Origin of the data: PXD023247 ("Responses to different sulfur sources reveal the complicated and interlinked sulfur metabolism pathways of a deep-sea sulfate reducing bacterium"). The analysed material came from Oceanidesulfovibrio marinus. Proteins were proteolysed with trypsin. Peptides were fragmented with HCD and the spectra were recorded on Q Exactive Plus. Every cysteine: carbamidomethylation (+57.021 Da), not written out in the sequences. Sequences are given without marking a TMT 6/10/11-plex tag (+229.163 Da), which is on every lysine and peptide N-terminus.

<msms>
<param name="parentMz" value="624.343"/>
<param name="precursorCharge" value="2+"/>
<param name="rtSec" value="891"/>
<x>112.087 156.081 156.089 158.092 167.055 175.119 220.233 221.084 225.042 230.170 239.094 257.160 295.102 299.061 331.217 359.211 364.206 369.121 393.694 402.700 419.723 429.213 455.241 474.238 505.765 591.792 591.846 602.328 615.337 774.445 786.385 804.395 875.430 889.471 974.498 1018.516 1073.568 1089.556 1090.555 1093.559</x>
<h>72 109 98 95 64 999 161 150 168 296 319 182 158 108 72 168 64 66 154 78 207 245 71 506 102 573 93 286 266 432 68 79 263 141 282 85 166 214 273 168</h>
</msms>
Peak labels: {"112.087": "immonium R-NH3", "158.092": "y1-NH3", "175.119": "y1", "230.170": "intact tag", "257.160": "y2-NH3", "331.217": "a1", "359.211": "b1", "474.238": "b2", "615.337": "parent-H2O^2", "774.445": "y8", "786.385": "b6-H2O", "804.395": "b6", "875.430": "b7", "889.471": "y9", "974.498": "b8", "1073.568": "b9"}
ID: EN[Deamidated]GTATAVVR, very high, 99%
PTMs: deamidation on N2
Chemical formula: C49[13C]4H91N14[15N]O19
Calculated mass: 1246.6720 Da
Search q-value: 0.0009
Organism: Oceanidesulfovibrio marinus